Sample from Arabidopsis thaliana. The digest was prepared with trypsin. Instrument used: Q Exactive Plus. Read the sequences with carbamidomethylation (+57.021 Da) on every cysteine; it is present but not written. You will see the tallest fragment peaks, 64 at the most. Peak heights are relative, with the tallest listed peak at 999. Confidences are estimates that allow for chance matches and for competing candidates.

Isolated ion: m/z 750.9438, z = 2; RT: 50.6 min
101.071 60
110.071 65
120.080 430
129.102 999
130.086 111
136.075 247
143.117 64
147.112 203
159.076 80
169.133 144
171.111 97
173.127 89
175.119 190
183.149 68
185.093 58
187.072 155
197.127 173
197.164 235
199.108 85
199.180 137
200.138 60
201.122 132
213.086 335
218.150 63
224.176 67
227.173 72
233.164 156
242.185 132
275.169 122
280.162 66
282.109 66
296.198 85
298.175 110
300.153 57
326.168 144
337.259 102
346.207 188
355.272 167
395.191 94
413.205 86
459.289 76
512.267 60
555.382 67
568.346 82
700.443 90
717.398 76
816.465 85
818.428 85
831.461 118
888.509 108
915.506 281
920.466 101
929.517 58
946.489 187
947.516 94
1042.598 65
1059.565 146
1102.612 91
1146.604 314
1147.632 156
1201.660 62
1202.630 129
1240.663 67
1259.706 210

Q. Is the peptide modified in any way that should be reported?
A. Negative.

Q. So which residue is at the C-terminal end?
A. Lysine, i.e. K.

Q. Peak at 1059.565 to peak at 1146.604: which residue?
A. A difference of 87.039 is observed; it matches serine (S), residue mass 87.032.

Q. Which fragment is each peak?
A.
147.112  y1
218.150  y2
275.169  y3
346.207  y4
459.289  y5
700.443  y8
831.461  y9
946.489  y10
1059.565  y11
1146.604  y12
1259.706  y13
242.185  b2
355.272  b3
555.382  b5
929.517  b9
1042.598  b10
129.102  y1-H2O
130.086  y1-NH3
200.138  y2-H2O
201.122  y2-NH3
224.176  b2-H2O
337.259  b3-H2O

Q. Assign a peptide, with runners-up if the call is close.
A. {"KLISLDMGALIAGAK": "confident, 99%"}